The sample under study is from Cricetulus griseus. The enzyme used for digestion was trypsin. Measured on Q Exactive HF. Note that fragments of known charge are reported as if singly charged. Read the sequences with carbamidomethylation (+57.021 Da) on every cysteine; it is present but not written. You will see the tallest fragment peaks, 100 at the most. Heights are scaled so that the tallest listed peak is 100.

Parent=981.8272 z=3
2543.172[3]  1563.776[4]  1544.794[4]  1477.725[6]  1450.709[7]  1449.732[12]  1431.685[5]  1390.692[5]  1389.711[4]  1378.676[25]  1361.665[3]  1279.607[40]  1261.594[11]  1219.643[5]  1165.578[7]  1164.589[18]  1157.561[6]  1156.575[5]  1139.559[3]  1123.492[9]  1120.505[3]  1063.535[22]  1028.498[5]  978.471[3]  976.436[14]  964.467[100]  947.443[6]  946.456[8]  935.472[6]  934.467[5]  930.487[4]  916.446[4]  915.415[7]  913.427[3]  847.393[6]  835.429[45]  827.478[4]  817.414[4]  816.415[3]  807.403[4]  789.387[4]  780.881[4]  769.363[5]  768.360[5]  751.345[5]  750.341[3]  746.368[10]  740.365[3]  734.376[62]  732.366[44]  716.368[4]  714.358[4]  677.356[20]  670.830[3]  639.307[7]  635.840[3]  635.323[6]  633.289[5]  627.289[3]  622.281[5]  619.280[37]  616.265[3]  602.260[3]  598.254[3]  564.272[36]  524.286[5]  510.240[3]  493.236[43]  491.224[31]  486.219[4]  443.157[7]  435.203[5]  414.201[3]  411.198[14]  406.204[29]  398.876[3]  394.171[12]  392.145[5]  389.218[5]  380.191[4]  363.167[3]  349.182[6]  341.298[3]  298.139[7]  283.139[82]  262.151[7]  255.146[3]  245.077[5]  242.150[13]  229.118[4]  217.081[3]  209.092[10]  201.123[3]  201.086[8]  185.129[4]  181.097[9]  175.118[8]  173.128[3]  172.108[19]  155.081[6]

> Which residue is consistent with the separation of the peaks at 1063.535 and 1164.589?
The gap is 101.054, which matches threonine (T), residue mass 101.048.

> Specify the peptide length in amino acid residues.
28 residues in total.

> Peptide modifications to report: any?
No modifications to list.

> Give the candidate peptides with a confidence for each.
QPPGQQLDEFLQLAVDTVETGLASGSSR
Reliability: 99%

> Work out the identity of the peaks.
y1 (175.118) | y2 (262.151) | y3 (349.182) | y4 (406.204) | y5 (493.236) | y6 (564.272) | y7 (677.356) | y8 (734.376) | y9 (835.429) | y10 (964.467) | y11 (1063.535) | y12 (1164.589) | y13 (1279.607) | y14 (1378.676) | b4 (380.191) | y8-H2O (716.368) | y9-H2O (817.414) | y10-H2O (946.456) | y10-NH3 (947.443) | y13-H2O (1261.594) | y16-H2O (1544.794) | b2-NH3 (209.092) | b4-NH3 (363.167) | b5-NH3 (491.224) | b6-NH3 (619.280) | b7-NH3 (732.366) | b8-NH3 (847.393) | b9-NH3 (976.436) | b10-NH3 (1123.492) | b13-NH3 (1477.725) | int. PG (155.081) | int. TV-CO (173.128) | int. LA (185.129) | int. TV (201.123) | int. DT (217.081) | int. LD (229.118) | int. QL (242.150) | int. DE (245.077) | int. PGQ (283.139) | int. FLQ (389.218) | int. DEF (392.145) | int. PGQQ (411.198) | int. QLDE (486.219) | int. PGQQLD (639.307)

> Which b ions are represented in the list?
b4.

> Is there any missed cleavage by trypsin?
None.

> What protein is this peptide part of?
MMS19 nucleotide excision repair protein (Mms19, A0A8C2MUL4), residues 769 to 796; it is shared, with other genes numbering 1.